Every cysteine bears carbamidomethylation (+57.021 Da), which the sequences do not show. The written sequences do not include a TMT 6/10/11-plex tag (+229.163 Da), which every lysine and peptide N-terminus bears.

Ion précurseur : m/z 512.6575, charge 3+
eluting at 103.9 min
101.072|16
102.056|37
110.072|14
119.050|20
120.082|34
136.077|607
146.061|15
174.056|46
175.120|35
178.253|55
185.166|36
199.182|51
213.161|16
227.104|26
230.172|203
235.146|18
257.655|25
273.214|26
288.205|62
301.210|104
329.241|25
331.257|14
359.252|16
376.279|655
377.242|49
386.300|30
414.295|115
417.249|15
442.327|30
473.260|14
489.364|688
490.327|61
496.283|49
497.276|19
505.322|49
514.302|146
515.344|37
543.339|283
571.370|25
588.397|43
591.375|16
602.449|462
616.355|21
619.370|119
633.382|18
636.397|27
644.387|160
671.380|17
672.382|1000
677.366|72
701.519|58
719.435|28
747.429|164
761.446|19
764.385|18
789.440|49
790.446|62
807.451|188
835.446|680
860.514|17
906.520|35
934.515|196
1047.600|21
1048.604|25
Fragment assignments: y1 +K = 376.279 | y2 +L = 489.364 | y3 +L = 602.449 | y4 +V = 701.519 | b1 +A = 301.210 | b2 +I = 414.295 | b3 +E = 543.339 | b4 +E = 672.382 | b5 +Y = 835.446 | b6 +V = 934.515 | b7 +L = 1047.600 | y1-NH3 = 359.252 | a1 = 273.214 | a2 = 386.300 | a3 = 515.344 | a4 = 644.387 | a5 = 807.451 | a6 = 906.520 | int. VL-CO = 185.166 | int. VL = 213.161 | imm E = 102.056 | imm Y = 136.077 | whole tag = 230.172 | b7 13C = 1048.604
Likeliest peptide: AIEEYVLLK (99%)
Mods: only the fixed ones
Elemental formula: C67[13C]8H124N12[15N]2O19
Monoisotopic mass: 1534.9376 Da
Precursor mass error: +8.5 ppm
Intensity explained: 78%
Precursor neutral mass: 1534.951 Da
Order taken from the database: none

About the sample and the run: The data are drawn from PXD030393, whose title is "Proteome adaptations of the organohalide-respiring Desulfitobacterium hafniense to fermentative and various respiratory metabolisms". Sample from Desulfitobacterium hafniense DCB-2. The sample: strain: DCB-2; material: cells; extract: OFF-Gel peptide fraction; fraction: 02. enzyme=trypsin. Spectra were recorded on Orbitrap Fusion Lumos using HCD fragmentation.